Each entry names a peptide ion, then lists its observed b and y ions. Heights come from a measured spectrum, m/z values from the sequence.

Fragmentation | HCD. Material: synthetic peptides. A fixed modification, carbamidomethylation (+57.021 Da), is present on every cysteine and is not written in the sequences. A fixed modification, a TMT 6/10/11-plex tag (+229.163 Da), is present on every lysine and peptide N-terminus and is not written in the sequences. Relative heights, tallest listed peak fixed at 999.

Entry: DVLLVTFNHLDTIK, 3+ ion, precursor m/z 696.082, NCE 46
345.197 [370] b1
376.276 [440] y1
444.266 [539] b2
489.360 [140] y2
557.350 [999] b3
590.407 [260] y3
670.434 [889] b4
705.434 [260] y4
769.502 [320] b5
818.518 [110] y5
870.550 [130] b6
955.577 [10] y6
1017.618 [10] b7
1131.661 [30] b8

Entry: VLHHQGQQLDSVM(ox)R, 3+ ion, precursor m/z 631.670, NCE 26
175.119 [160] y1
329.239 [50] b1
358.724 [420] b4++
422.753 [999] b5++
442.323 [100] b2
451.264 [160] b6++
508.255 [240] y4
515.293 [330] b7++
589.285 [140] y10++
623.282 [250] y5
635.865 [150] b9++
657.815 [490] y11++
693.378 [380] b10++
716.440 [300] b4
736.366 [180] y6
786.428 [60] b12++
859.946 [60] b13++
864.424 [140] y7
992.483 [60] y8
1049.504 [480] y9
1177.563 [130] y10

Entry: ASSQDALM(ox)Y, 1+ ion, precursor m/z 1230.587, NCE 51
182.081 [30] y1
301.207 [999] b1
388.239 [619] b2
475.271 [290] b3
603.330 [200] b4
718.357 [649] b5

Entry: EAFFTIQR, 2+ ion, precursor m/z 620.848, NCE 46
175.119 [659] y1
303.178 [100] y2
359.213 [529] b1
416.262 [80] y3
430.250 [679] b2
517.309 [60] y4
577.318 [999] b3
664.378 [60] y5
724.387 [470] b4
811.446 [40] y6
825.434 [160] b5
882.483 [110] y7

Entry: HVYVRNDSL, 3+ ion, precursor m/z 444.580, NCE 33
132.102 [210] y1
184.118 [140] b1++
219.134 [50] y2
233.652 [40] b2++
315.184 [40] b3++
364.718 [10] b4++
367.229 [999] b1
442.769 [50] b5++
466.298 [360] b2
499.790 [40] b6++
557.304 [949] b7++
600.820 [330] b8++
604.305 [100] y5
629.361 [60] b3
703.373 [190] y6
728.429 [20] b4
866.437 [170] y7
965.505 [10] y8

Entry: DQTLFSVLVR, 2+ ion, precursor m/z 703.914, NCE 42
175.119 [999] y1
274.187 [100] y2
345.197 [529] b1
387.271 [90] y3
473.256 [220] b2
486.340 [50] y4
573.372 [70] y5
574.303 [370] b3
687.387 [430] b4
720.440 [90] y6
833.524 [70] y7
834.456 [190] b5
921.488 [270] b6
934.572 [70] y8
1020.556 [90] b7
1062.631 [200] y9
1133.640 [40] b8
1232.709 [30] b9

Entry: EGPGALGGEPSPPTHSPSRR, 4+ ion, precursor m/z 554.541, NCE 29
175.119 [50] y1
345.521 [90] y9+++
359.213 [30] b1
370.202 [10] y6++
406.883 [160] y11+++
416.234 [40] b2
469.252 [20] y8++
517.778 [250] y9++
561.294 [90] y10++
570.308 [190] b4
609.821 [999] y11++
641.346 [639] b5
674.342 [20] y12++
702.853 [190] y13++
731.363 [569] y14++
754.430 [180] b6
787.905 [40] y15++
811.451 [70] b7
868.473 [100] b8
997.515 [100] b9

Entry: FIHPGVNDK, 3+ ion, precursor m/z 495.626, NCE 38
303.176 [10] y3++
314.194 [200] b3++
362.721 [40] b4++
376.276 [509] y1
377.239 [659] b1
391.232 [220] b5++
429.748 [260] y6++
440.766 [10] b6++
490.323 [999] b2
497.787 [10] b7++
498.277 [10] y7++
555.301 [10] b8++
605.346 [529] y3
627.382 [549] b3
704.414 [140] y4
761.435 [280] y5
858.488 [80] y6